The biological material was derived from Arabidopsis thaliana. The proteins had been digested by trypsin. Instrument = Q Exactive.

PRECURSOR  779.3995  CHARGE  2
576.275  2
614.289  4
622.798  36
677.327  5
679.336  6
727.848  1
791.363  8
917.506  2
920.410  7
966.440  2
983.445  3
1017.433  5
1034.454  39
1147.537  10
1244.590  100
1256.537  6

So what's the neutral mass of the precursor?
1556.784 Da, the result of (m/z minus 1.00728) times 2.

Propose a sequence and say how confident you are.
SLIPINENTQADSR
ID confidence: firm
Next best: nothing close

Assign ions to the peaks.
576.275 [y5] | 677.327 [y6] | 791.363 [y7] | 920.410 [y8] | 1034.454 [y9] | 1147.537 [y10] | 1244.590 [y11] | 622.798 [y11^2] | 679.336 [y12^2] | 1017.433 [y9-17] | 614.289 [y11-17^2]

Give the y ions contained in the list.
y5, y6, y7, y8, y9, y10, y11 and y12.

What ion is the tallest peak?
That peak, m/z 1244.590, is y11: the last 11 residues (PINENTQADSR), charge 1+.

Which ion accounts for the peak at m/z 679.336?
m/z 679.336 is assigned as y12^2, that is, the last 12 residues (IPINENTQADSR), charge 2+.

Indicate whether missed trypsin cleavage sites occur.
No missed cleavages.